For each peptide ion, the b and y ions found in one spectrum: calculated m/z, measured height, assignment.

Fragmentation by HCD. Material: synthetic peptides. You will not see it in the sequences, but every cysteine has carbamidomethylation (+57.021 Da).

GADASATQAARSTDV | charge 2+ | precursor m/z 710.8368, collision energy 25
118.086 (rel. int. 20) "y1"
129.066 (rel. int. 90) "b2"
233.113 (rel. int. 340) "y2"
244.093 (rel. int. 549) "b3"
315.130 (rel. int. 440) "b4"
334.161 (rel. int. 90) "y3"
402.162 (rel. int. 410) "b5"
421.193 (rel. int. 170) "y4"
473.199 (rel. int. 330) "b6"
474.741 (rel. int. 30) "y9(2+)"
500.744 (rel. int. 140) "b11(2+)"
544.260 (rel. int. 70) "b12(2+)"
553.775 (rel. int. 30) "y11(2+)"
574.247 (rel. int. 220) "b7"
577.294 (rel. int. 549) "y5"
589.294 (rel. int. 60) "y12(2+)"
594.784 (rel. int. 80) "b13(2+)"
646.807 (rel. int. 40) "y13(2+)"
648.331 (rel. int. 579) "y6"
652.297 (rel. int. 549) "b14(2+)"
719.368 (rel. int. 709) "y7"
773.342 (rel. int. 190) "b9"
844.380 (rel. int. 150) "b10"
847.427 (rel. int. 549) "y8"
948.474 (rel. int. 999) "y9"
1000.481 (rel. int. 340) "b11"
1019.512 (rel. int. 619) "y10"
1087.513 (rel. int. 130) "b12"
1106.544 (rel. int. 699) "y11"
1177.581 (rel. int. 90) "y12"
1188.560 (rel. int. 170) "b13"
1292.608 (rel. int. 30) "y13"
1303.587 (rel. int. 40) "b14"

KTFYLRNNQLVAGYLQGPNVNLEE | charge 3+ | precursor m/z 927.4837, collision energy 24
148.060 (rel. int. 143) "y1"
277.103 (rel. int. 285) "y2"
390.187 (rel. int. 143) "y3"
504.230 (rel. int. 143) "y4"
583.309 (rel. int. 71) "b9(2+)"
639.851 (rel. int. 285) "b10(2+)"
689.385 (rel. int. 642) "b11(2+)"
724.904 (rel. int. 357) "b12(2+)"
753.415 (rel. int. 143) "b13(2+)"
814.394 (rel. int. 143) "y7"
834.946 (rel. int. 428) "b14(2+)"
871.416 (rel. int. 285) "y8"
891.489 (rel. int. 500) "b15(2+)"
955.518 (rel. int. 999) "b16(2+)"
984.029 (rel. int. 285) "b17(2+)"
999.474 (rel. int. 143) "y9"
1089.576 (rel. int. 214) "b19(2+)"
1139.111 (rel. int. 571) "b20(2+)"
1196.132 (rel. int. 428) "b21(2+)"
1252.674 (rel. int. 285) "b22(2+)"

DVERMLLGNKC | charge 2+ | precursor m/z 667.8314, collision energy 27
179.048 (rel. int. 739) "y1"
215.103 (rel. int. 110) "b2"
307.143 (rel. int. 410) "y2"
344.145 (rel. int. 20) "b3"
421.186 (rel. int. 110) "y3"
478.208 (rel. int. 440) "y4"
496.262 (rel. int. 100) "y8(2+)"
500.246 (rel. int. 110) "b4"
514.763 (rel. int. 10) "b9(2+)"
560.784 (rel. int. 90) "y9(2+)"
578.811 (rel. int. 70) "b10(2+)"
591.292 (rel. int. 210) "y5"
610.318 (rel. int. 370) "y10(2+)"
631.287 (rel. int. 120) "b5"
704.376 (rel. int. 50) "y6"
744.371 (rel. int. 529) "b6"
835.416 (rel. int. 40) "y7"
857.455 (rel. int. 999) "b7"
914.476 (rel. int. 300) "b8"
991.518 (rel. int. 20) "y8"
1028.519 (rel. int. 659) "b9"
1120.560 (rel. int. 30) "y9"
1156.614 (rel. int. 340) "b10"

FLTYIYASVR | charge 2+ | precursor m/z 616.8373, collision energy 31
175.119 (rel. int. 50) "y1"
261.160 (rel. int. 310) "b2"
274.187 (rel. int. 20) "y2"
361.219 (rel. int. 50) "y3"
362.207 (rel. int. 120) "b3"
432.257 (rel. int. 150) "y4"
525.271 (rel. int. 20) "b4"
595.320 (rel. int. 609) "y5"
708.404 (rel. int. 509) "y6"
871.467 (rel. int. 440) "y7"
872.455 (rel. int. 160) "b7"
972.515 (rel. int. 999) "y8"
1085.599 (rel. int. 50) "y9"

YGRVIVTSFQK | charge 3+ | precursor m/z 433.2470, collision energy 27
147.113 (rel. int. 60) "y1"
238.634 (rel. int. 20) "b4(2+)"
255.140 (rel. int. 20) "y4(2+)"
275.171 (rel. int. 110) "y2"
295.176 (rel. int. 120) "b5(2+)"
305.663 (rel. int. 80) "y5(2+)"
344.711 (rel. int. 30) "b6(2+)"
355.198 (rel. int. 20) "y6(2+)"
377.193 (rel. int. 60) "b3"
395.235 (rel. int. 40) "b7(2+)"
422.240 (rel. int. 210) "y3"
476.262 (rel. int. 210) "b4"
509.272 (rel. int. 490) "y4"
539.324 (rel. int. 20) "y9(2+)"
567.835 (rel. int. 370) "y10(2+)"
589.346 (rel. int. 969) "b5"
610.320 (rel. int. 999) "y5"
688.414 (rel. int. 300) "b6"
709.388 (rel. int. 260) "y6"
789.462 (rel. int. 20) "b7"
876.494 (rel. int. 20) "b8"

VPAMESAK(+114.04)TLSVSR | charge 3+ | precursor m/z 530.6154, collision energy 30
175.119 (rel. int. 60) "y1"
197.128 (rel. int. 130) "b2"
262.151 (rel. int. 130) "y2"
268.166 (rel. int. 60) "b3"
361.219 (rel. int. 180) "y3"
399.206 (rel. int. 40) "b4"
448.251 (rel. int. 999) "y4"
452.764 (rel. int. 130) "y7(2+)"
464.731 (rel. int. 30) "b8(2+)"
488.283 (rel. int. 30) "y8(2+)"
515.255 (rel. int. 50) "b9(2+)"
528.249 (rel. int. 80) "b5"
531.799 (rel. int. 50) "y9(2+)"
561.336 (rel. int. 649) "y5"
571.797 (rel. int. 10) "b10(2+)"
596.320 (rel. int. 50) "y10(2+)"
661.840 (rel. int. 110) "y11(2+)"
662.383 (rel. int. 929) "y6"
686.318 (rel. int. 100) "b7"
697.359 (rel. int. 130) "y12(2+)"
708.364 (rel. int. 20) "b13(2+)"
745.885 (rel. int. 360) "y13(2+)"
904.521 (rel. int. 90) "y7"
928.456 (rel. int. 50) "b8"
975.558 (rel. int. 50) "y8"
1029.503 (rel. int. 10) "b9"
1062.590 (rel. int. 80) "y9"
1191.633 (rel. int. 30) "y10"
1322.673 (rel. int. 10) "y11"

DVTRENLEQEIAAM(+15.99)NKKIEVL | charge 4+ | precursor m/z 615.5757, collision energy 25
132.102 (rel. int. 306) "y1"
215.103 (rel. int. 153) "b2"
358.172 (rel. int. 71) "b6(2+)"
414.714 (rel. int. 153) "b7(2+)"
472.251 (rel. int. 47) "b4"
479.235 (rel. int. 153) "b8(2+)"
501.613 (rel. int. 82) "y13(3+)"
531.305 (rel. int. 59) "y9(2+)"
566.823 (rel. int. 353) "y10(2+)"
607.786 (rel. int. 71) "b10(2+)"
623.365 (rel. int. 540) "y11(2+)"
687.887 (rel. int. 517) "y12(2+)"
715.337 (rel. int. 329) "b6"
749.067 (rel. int. 870) "y19(3+)"
751.916 (rel. int. 999) "y13(2+)"
816.437 (rel. int. 270) "y14(2+)"
828.421 (rel. int. 282) "b7"
957.464 (rel. int. 188) "b8"

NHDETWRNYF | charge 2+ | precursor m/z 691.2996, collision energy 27
166.086 (rel. int. 120) "y1"
252.109 (rel. int. 669) "b2"
329.150 (rel. int. 70) "y2"
367.136 (rel. int. 170) "b3"
470.207 (rel. int. 40) "b7(2+)"
496.179 (rel. int. 80) "b4"
508.235 (rel. int. 310) "y7(2+)"
527.228 (rel. int. 140) "b8(2+)"
597.226 (rel. int. 50) "b5"
599.294 (rel. int. 100) "y4"
608.760 (rel. int. 300) "b9(2+)"
634.278 (rel. int. 519) "y9(2+)"
783.306 (rel. int. 40) "b6"
785.373 (rel. int. 110) "y5"
886.421 (rel. int. 230) "y6"
939.407 (rel. int. 40) "b7"
1015.463 (rel. int. 380) "y7"
1053.450 (rel. int. 40) "b8"
1130.490 (rel. int. 999) "y8"

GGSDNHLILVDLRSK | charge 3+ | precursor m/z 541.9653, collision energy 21
115.050 (rel. int. 130) "b2"
147.113 (rel. int. 30) "y1"
202.082 (rel. int. 90) "b3"
234.145 (rel. int. 20) "y2"
252.169 (rel. int. 420) "y4(2+)"
309.682 (rel. int. 70) "y5(2+)"
317.109 (rel. int. 100) "b4"
359.216 (rel. int. 420) "y6(2+)"
390.246 (rel. int. 40) "y3"
397.693 (rel. int. 230) "b8(2+)"
415.758 (rel. int. 370) "y7(2+)"
454.235 (rel. int. 340) "b9(2+)"
472.300 (rel. int. 70) "y8(2+)"
503.330 (rel. int. 270) "y4"
503.769 (rel. int. 260) "b10(2+)"
528.842 (rel. int. 90) "y9(2+)"
561.283 (rel. int. 120) "b11(2+)"
597.372 (rel. int. 110) "y10(2+)"
618.357 (rel. int. 999) "y5"
654.393 (rel. int. 230) "y11(2+)"
681.295 (rel. int. 130) "b7"
711.907 (rel. int. 350) "y12(2+)"
717.425 (rel. int. 629) "y6"
739.392 (rel. int. 80) "b14(2+)"
755.423 (rel. int. 609) "y13(2+)"
794.379 (rel. int. 509) "b8"
830.509 (rel. int. 290) "y7"
907.463 (rel. int. 490) "b9"
1006.532 (rel. int. 30) "b10"
1121.559 (rel. int. 130) "b11"

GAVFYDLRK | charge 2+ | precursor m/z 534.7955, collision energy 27
129.066 (rel. int. 90) "b2"
147.113 (rel. int. 50) "y1"
228.134 (rel. int. 819) "b3"
303.214 (rel. int. 40) "y2"
347.698 (rel. int. 40) "y5(2+)"
375.203 (rel. int. 120) "b4"
416.298 (rel. int. 390) "y3"
421.232 (rel. int. 949) "y6(2+)"
461.743 (rel. int. 20) "b8(2+)"
470.766 (rel. int. 889) "y7(2+)"
506.285 (rel. int. 110) "y8(2+)"
531.325 (rel. int. 390) "y4"
538.266 (rel. int. 30) "b5"
653.293 (rel. int. 20) "b6"
694.388 (rel. int. 869) "y5"
841.457 (rel. int. 999) "y6"
922.478 (rel. int. 40) "b8"
940.525 (rel. int. 120) "y7"

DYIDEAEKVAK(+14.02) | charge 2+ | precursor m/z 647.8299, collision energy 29
161.128 (rel. int. 70) "y1"
232.166 (rel. int. 70) "y2"
279.098 (rel. int. 669) "b2"
331.234 (rel. int. 50) "y3"
392.182 (rel. int. 100) "b3"
394.729 (rel. int. 60) "y7(2+)"
452.243 (rel. int. 170) "y8(2+)"
459.329 (rel. int. 100) "y4"
507.209 (rel. int. 60) "b4"
508.785 (rel. int. 609) "y9(2+)"
588.372 (rel. int. 90) "y5"
590.316 (rel. int. 230) "y10(2+)"
636.251 (rel. int. 30) "b5"
659.409 (rel. int. 220) "y6"
707.288 (rel. int. 10) "b6"
788.451 (rel. int. 230) "y7"
836.331 (rel. int. 30) "b7"
903.478 (rel. int. 999) "y8"
1016.562 (rel. int. 370) "y9"
1063.494 (rel. int. 40) "b9"
1134.531 (rel. int. 30) "b10"

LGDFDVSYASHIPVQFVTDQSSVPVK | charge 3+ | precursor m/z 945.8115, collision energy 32
147.113 (rel. int. 170) "y1"
171.113 (rel. int. 110) "b2"
246.181 (rel. int. 50) "y2"
286.140 (rel. int. 500) "b3"
343.234 (rel. int. 999) "y3"
433.208 (rel. int. 30) "b4"
442.302 (rel. int. 80) "y4"
529.334 (rel. int. 50) "y5"
548.235 (rel. int. 240) "b5"
596.767 (rel. int. 110) "b11(2+)"
616.366 (rel. int. 120) "y6"
647.304 (rel. int. 100) "b6"
653.309 (rel. int. 40) "b12(2+)"
701.836 (rel. int. 20) "b13(2+)"
734.336 (rel. int. 40) "b7"
744.425 (rel. int. 160) "y7"
765.912 (rel. int. 50) "y14(2+)"
815.399 (rel. int. 90) "b15(2+)"
859.452 (rel. int. 170) "y8"
888.933 (rel. int. 40) "b16(2+)"
934.499 (rel. int. 20) "y17(2+)"
960.500 (rel. int. 470) "y9"
970.018 (rel. int. 20) "y18(2+)"
1051.549 (rel. int. 60) "y19(2+)"
1059.568 (rel. int. 240) "y10"
1095.066 (rel. int. 140) "y20(2+)"
1144.600 (rel. int. 60) "y21(2+)"
1192.527 (rel. int. 230) "b11"
1197.566 (rel. int. 30) "b22(2+)"
1202.113 (rel. int. 60) "y22(2+)"
1206.636 (rel. int. 270) "y11"
1275.647 (rel. int. 40) "y23(2+)"
1305.611 (rel. int. 270) "b12"
1334.695 (rel. int. 70) "y12"
1361.672 (rel. int. 30) "y25(2+)"
1433.763 (rel. int. 30) "y13"
1501.732 (rel. int. 40) "b14"
1530.816 (rel. int. 579) "y14"
1629.791 (rel. int. 30) "b15"
1643.900 (rel. int. 30) "y15"

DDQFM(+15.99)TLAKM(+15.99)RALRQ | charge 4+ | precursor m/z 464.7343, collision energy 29
147.076 (rel. int. 250) "y1"
215.138 (rel. int. 13) "y5(3+)"
231.061 (rel. int. 381) "b2"
330.527 (rel. int. 39) "y8(3+)"
359.120 (rel. int. 92) "b3"
368.222 (rel. int. 66) "y9(3+)"
395.721 (rel. int. 79) "y6(2+)"
401.905 (rel. int. 184) "y10(3+)"
450.916 (rel. int. 605) "y11(3+)"
459.769 (rel. int. 92) "y7(2+)"
495.287 (rel. int. 473) "y8(2+)"
499.939 (rel. int. 999) "y12(3+)"
506.188 (rel. int. 39) "b4"
542.625 (rel. int. 184) "y13(3+)"
551.829 (rel. int. 276) "y9(2+)"
580.968 (rel. int. 118) "y14(3+)"
602.353 (rel. int. 683) "y10(2+)"
675.871 (rel. int. 210) "y11(2+)"
749.405 (rel. int. 66) "y12(2+)"

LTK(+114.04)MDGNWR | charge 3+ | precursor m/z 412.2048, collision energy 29
175.119 (rel. int. 230) "y1"
215.139 (rel. int. 160) "b2"
361.198 (rel. int. 410) "y2"
457.277 (rel. int. 80) "b3"
475.241 (rel. int. 220) "y3"
510.738 (rel. int. 100) "y7(2+)"
532.263 (rel. int. 849) "y4"
561.261 (rel. int. 100) "y8(2+)"
647.290 (rel. int. 909) "y5"
778.330 (rel. int. 999) "y6"
1020.468 (rel. int. 30) "y7"